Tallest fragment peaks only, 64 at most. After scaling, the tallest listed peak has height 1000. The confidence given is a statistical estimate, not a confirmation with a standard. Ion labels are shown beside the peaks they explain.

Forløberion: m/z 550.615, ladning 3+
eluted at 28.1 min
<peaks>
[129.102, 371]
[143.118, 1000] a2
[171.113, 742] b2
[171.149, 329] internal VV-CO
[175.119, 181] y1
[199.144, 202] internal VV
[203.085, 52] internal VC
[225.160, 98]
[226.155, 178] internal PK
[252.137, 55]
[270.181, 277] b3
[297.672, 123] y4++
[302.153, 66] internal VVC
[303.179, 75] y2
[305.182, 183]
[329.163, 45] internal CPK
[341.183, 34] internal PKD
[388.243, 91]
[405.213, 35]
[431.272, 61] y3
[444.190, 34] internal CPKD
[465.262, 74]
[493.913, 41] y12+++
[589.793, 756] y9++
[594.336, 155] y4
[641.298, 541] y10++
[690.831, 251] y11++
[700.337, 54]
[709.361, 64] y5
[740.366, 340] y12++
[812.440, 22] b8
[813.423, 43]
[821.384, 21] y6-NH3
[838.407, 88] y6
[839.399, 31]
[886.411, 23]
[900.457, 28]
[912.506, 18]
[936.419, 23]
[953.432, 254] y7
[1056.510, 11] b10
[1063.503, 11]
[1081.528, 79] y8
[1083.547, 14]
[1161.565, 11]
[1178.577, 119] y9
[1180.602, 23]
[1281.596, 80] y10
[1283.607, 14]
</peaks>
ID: AVVVCPKDEDYKQR
Confidence in the match: 99%
Elemental formula: C71H116N20O23S | Calculated mass: 1648.8243 Da | Cleavages seen: 12 of 13 | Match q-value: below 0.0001 | Order taken from the database: A1-V2

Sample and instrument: Organism: Mus musculus. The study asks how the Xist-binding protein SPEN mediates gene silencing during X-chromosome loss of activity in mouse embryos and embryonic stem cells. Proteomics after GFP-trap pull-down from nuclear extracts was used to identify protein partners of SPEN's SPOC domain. Sample details: material: nuclear extract; extract: GFP-trap immunoprecipitate. Proteolysis: trypsin. The fragmentation method was HCD, and the measurements were made on Q Exactive HF-X.